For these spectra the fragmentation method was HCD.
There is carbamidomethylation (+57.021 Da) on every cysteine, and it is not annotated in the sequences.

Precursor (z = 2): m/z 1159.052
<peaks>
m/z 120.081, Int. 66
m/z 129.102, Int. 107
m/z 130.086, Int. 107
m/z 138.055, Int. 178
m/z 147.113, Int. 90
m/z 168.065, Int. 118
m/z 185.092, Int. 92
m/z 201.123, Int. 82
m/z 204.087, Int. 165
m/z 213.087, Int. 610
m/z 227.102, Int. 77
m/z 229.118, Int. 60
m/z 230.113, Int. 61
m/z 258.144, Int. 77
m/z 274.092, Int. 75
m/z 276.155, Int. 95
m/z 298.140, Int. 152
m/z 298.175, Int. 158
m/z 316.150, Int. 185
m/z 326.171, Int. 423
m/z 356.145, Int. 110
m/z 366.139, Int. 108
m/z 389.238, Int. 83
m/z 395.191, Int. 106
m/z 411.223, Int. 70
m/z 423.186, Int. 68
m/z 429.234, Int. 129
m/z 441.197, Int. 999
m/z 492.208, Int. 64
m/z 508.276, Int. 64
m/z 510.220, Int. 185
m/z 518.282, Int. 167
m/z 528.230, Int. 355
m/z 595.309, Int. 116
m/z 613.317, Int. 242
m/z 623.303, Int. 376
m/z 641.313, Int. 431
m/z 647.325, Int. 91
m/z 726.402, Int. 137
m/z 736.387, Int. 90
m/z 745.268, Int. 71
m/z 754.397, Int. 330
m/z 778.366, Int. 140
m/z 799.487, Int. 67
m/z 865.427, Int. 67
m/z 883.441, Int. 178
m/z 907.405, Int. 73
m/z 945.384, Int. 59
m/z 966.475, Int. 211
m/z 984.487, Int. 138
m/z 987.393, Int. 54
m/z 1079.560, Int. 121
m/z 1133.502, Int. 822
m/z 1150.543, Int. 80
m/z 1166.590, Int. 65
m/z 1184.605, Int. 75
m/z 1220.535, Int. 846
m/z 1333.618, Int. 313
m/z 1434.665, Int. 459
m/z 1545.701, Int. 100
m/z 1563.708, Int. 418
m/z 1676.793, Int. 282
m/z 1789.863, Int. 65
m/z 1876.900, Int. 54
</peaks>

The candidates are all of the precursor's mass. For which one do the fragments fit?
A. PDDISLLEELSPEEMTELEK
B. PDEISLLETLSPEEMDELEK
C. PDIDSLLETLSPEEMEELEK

Candidate C: PDIDSLLETLSPEEMEELEK.

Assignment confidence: 0.99
Fragment assignments: 147.11 y1 | 276.16 y2 | 389.24 y3 | 518.28 y4 | 647.33 y5 | 778.37 y6 | 907.41 y7 | 1133.50 y9 | 1220.54 y10 | 1333.62 y11 | 1434.67 y12 | 1563.71 y13 | 1676.79 y14 | 1789.86 y15 | 1876.90 y16 | 213.09 b2 | 326.17 b3 | 441.20 b4 | 528.23 b5 | 641.31 b6 | 754.40 b7 | 883.44 b8 | 984.49 b9 | 1184.61 b11 | 129.10 y1-H2O | 130.09 y1-NH3 | 258.14 y2-H2O | 1545.70 y13-H2O | 423.19 b4-H2O | 510.22 b5-H2O | 623.30 b6-H2O | 736.39 b7-H2O | 865.43 b8-H2O | 966.48 b9-H2O | 1079.56 b10-H2O | 1166.59 b11-H2O | 185.09 a2 | 298.18 a3 | 613.32 a6 | 726.40 a7 | 1150.54 p-NH3(2+) | 201.12 int. SL | 227.10 int. PE | 229.12 int. DI | 298.14 int. IDS-H2O | 316.15 int. IDS | 356.15 int. PEE | 429.23 int. IDSL | 745.27 int. PEEMEE